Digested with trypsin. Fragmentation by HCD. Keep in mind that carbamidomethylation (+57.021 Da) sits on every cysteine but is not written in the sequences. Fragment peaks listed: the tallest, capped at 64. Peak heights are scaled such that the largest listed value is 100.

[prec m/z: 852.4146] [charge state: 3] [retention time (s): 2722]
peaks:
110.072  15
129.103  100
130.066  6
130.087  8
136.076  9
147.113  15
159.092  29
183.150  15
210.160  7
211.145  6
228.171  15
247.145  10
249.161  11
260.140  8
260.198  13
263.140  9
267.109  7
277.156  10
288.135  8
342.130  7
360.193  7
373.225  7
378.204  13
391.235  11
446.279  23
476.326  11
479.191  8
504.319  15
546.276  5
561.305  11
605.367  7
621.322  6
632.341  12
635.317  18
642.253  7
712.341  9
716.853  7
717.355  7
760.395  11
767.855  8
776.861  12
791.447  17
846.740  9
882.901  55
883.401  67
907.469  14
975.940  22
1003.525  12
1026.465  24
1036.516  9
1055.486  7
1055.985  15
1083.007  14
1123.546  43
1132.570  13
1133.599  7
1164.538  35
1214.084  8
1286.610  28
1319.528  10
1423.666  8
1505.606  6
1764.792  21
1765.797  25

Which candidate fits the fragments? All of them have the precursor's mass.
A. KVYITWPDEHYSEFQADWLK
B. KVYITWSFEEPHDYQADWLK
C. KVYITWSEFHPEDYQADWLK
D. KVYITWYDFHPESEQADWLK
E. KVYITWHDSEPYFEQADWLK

A, that is, KVYITWPDEHYSEFQADWLK.

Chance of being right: 99%
Ions assigned: y1 147.113 | y2 260.198 | y3 446.279 | y4 561.305 | y5 632.341 | y6 760.395 | y7 907.469 | y8 1036.516 | y9 1123.546 | y10 1286.610 | y11 1423.666 | y11^2+ 712.341 | y12^2+ 776.861 | y14 1764.792 | y14^2+ 882.901 | y15^2+ 975.940 | y16^2+ 1026.465 | y17^2+ 1083.007 | y18^2+ 1164.538 | b2 228.171 | b3 391.235 | b4 504.319 | b5 605.367 | b6 791.447 | b8 1003.525 | b9 1132.570 | b10^2+ 635.317 | b11^2+ 716.853 | b17^2+ 1055.486 | y1-H2O 129.103 | y1-NH3 130.087 | y12-H2O^2+ 767.855 | b2-H2O 210.160 | b2-NH3 211.145 | b3-H2O 373.225 | a4 476.326 | prec-NH3^3+ 846.740 | internal YI-CO 249.161 | internal TW-CO 260.140 | internal VY 263.140 | internal EH 267.109 | internal YI 277.156 | internal TW 288.135 | internal PDE 342.130 | internal YIT-H2O 360.193 | internal YIT 378.204 | internal PDEH 479.191 | internal PDEHY 642.253 | imm. H 110.072 | imm. Y 136.076 | imm. W 159.092 | b11^2+ isotope 717.355 | y14^2+ isotope 883.401 | b17^2+ isotope 1055.985 | y14 isotope 1765.797